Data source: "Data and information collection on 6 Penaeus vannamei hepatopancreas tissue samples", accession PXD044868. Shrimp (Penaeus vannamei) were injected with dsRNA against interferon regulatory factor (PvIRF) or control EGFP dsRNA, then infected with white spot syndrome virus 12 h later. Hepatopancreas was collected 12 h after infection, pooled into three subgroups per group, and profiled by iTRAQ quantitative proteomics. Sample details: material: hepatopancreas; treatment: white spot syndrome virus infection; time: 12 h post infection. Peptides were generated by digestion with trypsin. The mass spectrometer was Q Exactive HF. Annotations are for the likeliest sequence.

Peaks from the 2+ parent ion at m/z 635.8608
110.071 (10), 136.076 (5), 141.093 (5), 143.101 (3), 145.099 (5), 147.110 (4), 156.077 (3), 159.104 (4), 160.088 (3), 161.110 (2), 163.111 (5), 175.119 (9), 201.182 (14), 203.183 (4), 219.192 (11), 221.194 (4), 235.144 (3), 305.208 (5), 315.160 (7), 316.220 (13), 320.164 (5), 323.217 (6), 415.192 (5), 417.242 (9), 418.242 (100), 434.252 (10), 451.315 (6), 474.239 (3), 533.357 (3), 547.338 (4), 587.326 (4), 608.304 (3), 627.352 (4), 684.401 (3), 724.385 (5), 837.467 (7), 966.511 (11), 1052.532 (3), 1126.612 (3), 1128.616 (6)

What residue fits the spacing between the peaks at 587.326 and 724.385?
The separation is 137.059, consistent with histidine (H) at residue mass 137.059.

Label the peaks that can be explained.
175.12,y1
474.24,y4
587.33,y5
724.39,y6
837.47,y7
434.25,b1
547.34,b2
684.40,b3
627.35,prec-NH3++
110.07,immonium H

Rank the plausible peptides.
[iTRAQ8plex]-ELHLQGNR
Confidence in the match: very high, 99%

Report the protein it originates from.
Ras suppressor protein 1 (C7M84_008395, A0A423T9Q5), residues 185 to 192.

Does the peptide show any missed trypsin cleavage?
The peptide contains none.

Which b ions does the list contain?
b1, b2 and b3.

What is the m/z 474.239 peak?
Ion: y4. m/z: 474.239. Corresponds to the last 4 residues (QGNR), charge 1+.